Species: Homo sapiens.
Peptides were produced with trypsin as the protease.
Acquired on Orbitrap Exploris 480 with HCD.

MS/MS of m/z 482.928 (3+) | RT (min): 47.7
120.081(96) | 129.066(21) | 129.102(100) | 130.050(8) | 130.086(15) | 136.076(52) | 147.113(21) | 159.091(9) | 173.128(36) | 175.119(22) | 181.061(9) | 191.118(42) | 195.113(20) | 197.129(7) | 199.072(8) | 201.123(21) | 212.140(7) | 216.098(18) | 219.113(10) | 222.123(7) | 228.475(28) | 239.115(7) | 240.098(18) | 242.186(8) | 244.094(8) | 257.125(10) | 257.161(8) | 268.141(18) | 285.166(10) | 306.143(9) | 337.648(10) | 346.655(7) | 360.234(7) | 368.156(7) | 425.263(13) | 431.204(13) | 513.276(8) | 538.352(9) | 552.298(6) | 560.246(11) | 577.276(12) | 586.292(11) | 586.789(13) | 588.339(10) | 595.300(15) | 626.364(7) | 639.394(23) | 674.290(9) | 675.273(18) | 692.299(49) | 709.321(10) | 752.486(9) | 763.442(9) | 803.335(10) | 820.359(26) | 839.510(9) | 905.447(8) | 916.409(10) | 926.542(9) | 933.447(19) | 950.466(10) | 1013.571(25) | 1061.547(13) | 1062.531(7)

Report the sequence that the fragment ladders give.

The precursor ion (m/z 482.928, charge 3+) has a neutral mass of 1445.762 Da.

For the y series, read from the C-terminus and start from water plus a proton (19.018):
y1 175.119: +156.101 = R
y3 425.263: +250.144 = possibly H + L/I
y4 538.352: +113.089 = L/I
y5 639.394: +101.042 = T
y6 752.486: +113.092 = L/I
y7 839.510: +87.024 = S
y8 926.542: +87.032 = S
y9 1013.571: +87.029 = S
Between the last y ion and the whole peptide (MH+): 433.20 = a gap, left open

b series from the N-terminal end, starting value H+ (1.007):
b2 219.113: +218.106 = possibly A + F
b3 306.143: +87.030 = S

Across the two ladders, b 306.143 to the complement of y 1013.571: 128.06 = Q

These steps get as far as (218.106 Da)SQSSSLTL(250.144 Da)R, leaving the gaps open. L is written for L/I.

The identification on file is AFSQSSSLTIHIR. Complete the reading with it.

218.106: AF, 218.106 by calculation
250.144: HI, 250.143 by calculation
Its calculated mass is 1445.763 Da, and the precursor gives 1445.762.

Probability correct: 0.99
Identified fragments: 175.119: y1 | 425.263: y3 | 538.352: y4 | 639.394: y5 | 752.486: y6 | 839.510: y7 | 926.542: y8 | 1013.571: y9 | 219.113: b2 | 306.143: b3 | 191.118: a2 | 120.081: immonium F